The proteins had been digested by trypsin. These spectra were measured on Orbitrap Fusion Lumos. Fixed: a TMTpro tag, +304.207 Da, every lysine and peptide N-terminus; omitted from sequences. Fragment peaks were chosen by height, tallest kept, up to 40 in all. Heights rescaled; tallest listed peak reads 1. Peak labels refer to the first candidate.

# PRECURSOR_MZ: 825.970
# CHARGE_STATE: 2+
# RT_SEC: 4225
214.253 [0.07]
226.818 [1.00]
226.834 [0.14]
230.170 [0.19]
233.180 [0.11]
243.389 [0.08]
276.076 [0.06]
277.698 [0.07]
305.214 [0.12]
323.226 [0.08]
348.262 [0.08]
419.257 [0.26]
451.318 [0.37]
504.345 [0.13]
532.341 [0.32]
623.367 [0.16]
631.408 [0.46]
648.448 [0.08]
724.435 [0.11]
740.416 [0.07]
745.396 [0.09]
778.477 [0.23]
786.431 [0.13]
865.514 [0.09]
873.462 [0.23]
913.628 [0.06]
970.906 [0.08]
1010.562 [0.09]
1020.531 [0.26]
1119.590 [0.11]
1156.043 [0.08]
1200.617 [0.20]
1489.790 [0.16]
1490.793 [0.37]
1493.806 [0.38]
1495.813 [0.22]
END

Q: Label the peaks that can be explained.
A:
* 451.318 = y1+ +K
* 623.367 = y3+ +GD
* 786.431 = y4+ +Y
* 873.462 = y5+ +S
* 1020.531 = y6+ +F
* 1119.590 = y7+ +V
* 419.257 = b1+ +N
* 532.341 = b2+ +L
* 631.408 = b3+ +V
* 778.477 = b4+ +F
* 865.514 = b5+ +S
* 1200.617 = b8+ +YGD
* 1010.562 = b6-H2O+
* 504.345 = a2+
* 305.214 = tag ion

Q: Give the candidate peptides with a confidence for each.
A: NLVFSYGDK (very high, 99%)